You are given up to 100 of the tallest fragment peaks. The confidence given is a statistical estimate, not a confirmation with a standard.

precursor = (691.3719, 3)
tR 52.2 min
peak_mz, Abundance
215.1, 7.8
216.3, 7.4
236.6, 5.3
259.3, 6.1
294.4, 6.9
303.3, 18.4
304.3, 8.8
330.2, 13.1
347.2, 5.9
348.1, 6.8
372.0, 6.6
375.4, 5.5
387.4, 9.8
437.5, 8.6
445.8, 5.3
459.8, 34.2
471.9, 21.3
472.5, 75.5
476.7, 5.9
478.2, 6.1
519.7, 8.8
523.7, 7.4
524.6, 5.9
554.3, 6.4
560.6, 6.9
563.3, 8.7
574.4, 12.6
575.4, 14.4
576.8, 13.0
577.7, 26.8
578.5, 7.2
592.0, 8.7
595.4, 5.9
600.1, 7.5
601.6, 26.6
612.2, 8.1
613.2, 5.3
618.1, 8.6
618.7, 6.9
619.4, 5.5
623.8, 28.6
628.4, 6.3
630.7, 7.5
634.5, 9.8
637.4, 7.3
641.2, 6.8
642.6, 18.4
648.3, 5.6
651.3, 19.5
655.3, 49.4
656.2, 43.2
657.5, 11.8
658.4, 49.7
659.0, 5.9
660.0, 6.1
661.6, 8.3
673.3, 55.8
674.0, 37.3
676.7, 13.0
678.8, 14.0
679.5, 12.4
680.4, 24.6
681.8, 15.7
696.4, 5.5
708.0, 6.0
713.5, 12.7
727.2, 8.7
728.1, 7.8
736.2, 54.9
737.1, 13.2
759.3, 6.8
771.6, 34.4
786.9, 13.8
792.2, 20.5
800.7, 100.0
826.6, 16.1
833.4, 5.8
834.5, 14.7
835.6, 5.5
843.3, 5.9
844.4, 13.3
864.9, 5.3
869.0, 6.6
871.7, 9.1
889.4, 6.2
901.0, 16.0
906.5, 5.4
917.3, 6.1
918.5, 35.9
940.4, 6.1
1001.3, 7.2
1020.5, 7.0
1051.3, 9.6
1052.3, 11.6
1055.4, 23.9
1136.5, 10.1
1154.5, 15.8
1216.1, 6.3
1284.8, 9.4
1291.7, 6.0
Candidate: GLTLTNLLNDVM[+15.9949]LGEPSIR
Estimated confidence: near certain
Mods: oxidation on M12
Elemental formula: C89H154N24O30S
Backbone bonds with an ion: 11 of 18
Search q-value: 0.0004
Precursor neutral mass: 2071.094 Da
Peptide ends: one end was not made by the enzyme
Residues the ladder does not order: G1-T3, T5-L7, N9-D10, S17-R19
Peaks accounted for:
y3: 375.4
y4: 472.5
y5: 601.6
y6: 658.4
y7: 771.6
y8: 918.5
y8++: 459.8
y11++: 623.8
y12++: 680.4
y15++: 844.4
y16++: 901.0
b7: 713.5
b8: 826.6
b10: 1055.4
b12++: 651.3
b13++: 708.0
b15++: 800.7
b7-NH3: 696.4
b12-H2O++: 642.6
b15-H2O++: 792.2

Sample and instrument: The study covers Acetobacterium wieringae and Anaerotignum neopropionicum DSM 3847. The sample: strain: Acetobacterium wieringae strain JM + Anaerotignum neopropionicum DSM 3847; material: cell pellet; treatment: carbon monoxide with 20 mM acetate; medium: basal medium with 1 mM formate, 0.1 g/L yeast extract, 20 mM acetate, CO/N2/CO2 (50:30:20) headspace; time: day 4; extract: SDS lysate, in-gel trypsin digest; fraction: gel slice 1. Proteolysis: trypsin. The fragmentation method was CID, and the measurements were made on LTQ Orbitrap. Fragments were measured at unit resolution, so match them within 0.5 m/z.